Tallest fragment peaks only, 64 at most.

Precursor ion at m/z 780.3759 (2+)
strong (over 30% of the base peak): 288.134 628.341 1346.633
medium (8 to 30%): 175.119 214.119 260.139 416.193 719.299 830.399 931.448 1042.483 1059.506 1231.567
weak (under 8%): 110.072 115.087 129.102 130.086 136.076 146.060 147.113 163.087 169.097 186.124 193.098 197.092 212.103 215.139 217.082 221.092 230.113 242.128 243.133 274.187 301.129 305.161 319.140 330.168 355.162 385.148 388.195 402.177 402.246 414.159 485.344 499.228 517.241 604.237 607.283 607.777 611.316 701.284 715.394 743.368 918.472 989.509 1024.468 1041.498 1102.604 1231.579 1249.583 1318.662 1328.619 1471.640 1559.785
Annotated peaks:
- 175.119: y1
- 186.124: a2
- 197.092: b2-NH3
- 212.103: internal NP
- 214.119: b2
- 230.113: internal QT
- 260.139: internal PW(kyn)-CO
- 274.187: y2
- 288.134: internal PW(kyn)
- 319.140: internal W(kyn)Q
- 355.162: internal PEQ
- 402.177: internal NPW(kyn)
- 402.246: y3
- 416.193: internal PW(kyn)Q
- 517.241: internal PW(kyn)QT
- 611.316: y5-NH3
- 628.341: y5
- 719.299: internal PW(kyn)QTSD
- 743.368: y6
- 830.399: y7
- 931.448: y8
- 1041.498: y9-H2O
- 1042.483: y9-NH3
- 1059.506: y9
- 1231.567: y10-H2O
- 1249.583: y10
- 1328.619: y11-H2O
- 1346.633: y11
Putative peptide: VNPW(kyn)QTSDPEQVR, good, 90%
Formula: C66H102N20O24; Share of listed intensity explained: 82%; Cleavages seen: 10 of 12; From protein: La-related protein 1 isoform X1 (LOC118281112, A0A9R0E1W7); Species: Spodoptera frugiperda; Neutral mass: 1558.737 Da; Order not fixed by the main ion series: V1-N2, P9-E10

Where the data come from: Species listed for the study: Spodoptera frugiperda and Trichoplusia ni. Sample details: strain: Sf21; material: cells; extract: tryptic peptides, high pH reversed-phase prefractionated; method: MaxQuant Andromeda peak list, HCD FTMS. Digestion was done with trypsin. Processing: isotope clusters collapsed and converted to charge 1; other peaks left as measured.